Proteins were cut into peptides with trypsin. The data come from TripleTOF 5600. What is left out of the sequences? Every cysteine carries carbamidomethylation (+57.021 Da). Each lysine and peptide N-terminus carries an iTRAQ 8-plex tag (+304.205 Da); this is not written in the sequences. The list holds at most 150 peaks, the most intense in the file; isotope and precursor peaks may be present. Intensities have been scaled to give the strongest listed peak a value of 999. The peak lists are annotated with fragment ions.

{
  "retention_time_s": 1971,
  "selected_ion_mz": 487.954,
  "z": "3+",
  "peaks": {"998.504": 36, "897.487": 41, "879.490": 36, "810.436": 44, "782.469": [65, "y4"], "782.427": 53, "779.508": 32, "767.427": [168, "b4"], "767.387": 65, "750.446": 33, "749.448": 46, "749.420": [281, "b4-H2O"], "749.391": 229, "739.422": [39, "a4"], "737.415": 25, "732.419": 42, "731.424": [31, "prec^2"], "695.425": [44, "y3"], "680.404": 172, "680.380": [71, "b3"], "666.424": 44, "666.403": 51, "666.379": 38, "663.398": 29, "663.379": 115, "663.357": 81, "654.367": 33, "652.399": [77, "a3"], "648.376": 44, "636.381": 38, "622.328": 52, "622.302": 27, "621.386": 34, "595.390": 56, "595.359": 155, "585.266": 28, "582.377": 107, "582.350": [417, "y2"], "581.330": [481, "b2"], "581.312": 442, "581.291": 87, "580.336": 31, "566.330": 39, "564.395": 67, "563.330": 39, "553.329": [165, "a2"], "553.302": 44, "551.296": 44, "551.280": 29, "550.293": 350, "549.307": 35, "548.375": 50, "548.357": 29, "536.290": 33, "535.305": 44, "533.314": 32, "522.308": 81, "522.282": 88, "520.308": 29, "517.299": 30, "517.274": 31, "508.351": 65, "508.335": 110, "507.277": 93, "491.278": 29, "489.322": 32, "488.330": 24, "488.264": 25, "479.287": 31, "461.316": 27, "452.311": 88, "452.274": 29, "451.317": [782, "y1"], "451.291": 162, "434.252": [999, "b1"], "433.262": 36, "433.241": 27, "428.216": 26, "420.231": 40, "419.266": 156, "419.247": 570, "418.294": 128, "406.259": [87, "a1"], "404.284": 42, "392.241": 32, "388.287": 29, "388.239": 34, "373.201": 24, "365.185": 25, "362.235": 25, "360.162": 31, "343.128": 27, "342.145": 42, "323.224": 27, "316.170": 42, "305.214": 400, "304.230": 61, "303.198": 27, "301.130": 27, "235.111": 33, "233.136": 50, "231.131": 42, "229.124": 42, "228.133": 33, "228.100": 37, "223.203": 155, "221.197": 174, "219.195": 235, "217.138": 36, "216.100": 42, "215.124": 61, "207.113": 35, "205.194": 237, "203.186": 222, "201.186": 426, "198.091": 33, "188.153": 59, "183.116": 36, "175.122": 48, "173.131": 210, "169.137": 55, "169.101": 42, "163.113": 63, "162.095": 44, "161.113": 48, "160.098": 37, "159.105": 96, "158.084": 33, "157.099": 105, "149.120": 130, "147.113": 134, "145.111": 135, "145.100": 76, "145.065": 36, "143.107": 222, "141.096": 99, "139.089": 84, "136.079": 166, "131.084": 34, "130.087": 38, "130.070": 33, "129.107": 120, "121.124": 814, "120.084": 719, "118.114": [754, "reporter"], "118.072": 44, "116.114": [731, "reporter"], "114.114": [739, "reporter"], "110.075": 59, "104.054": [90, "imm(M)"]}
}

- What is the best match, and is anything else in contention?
  #1 EFVSIMK (prob. 99%)

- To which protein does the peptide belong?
  Calcium uptake protein 1, mitochondrial (MICU1, A0ABI7YG25), residues 492 to 498.

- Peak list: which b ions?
  b1, b2, b3 and b4.

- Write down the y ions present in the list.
  y1, y2, y3 and y4.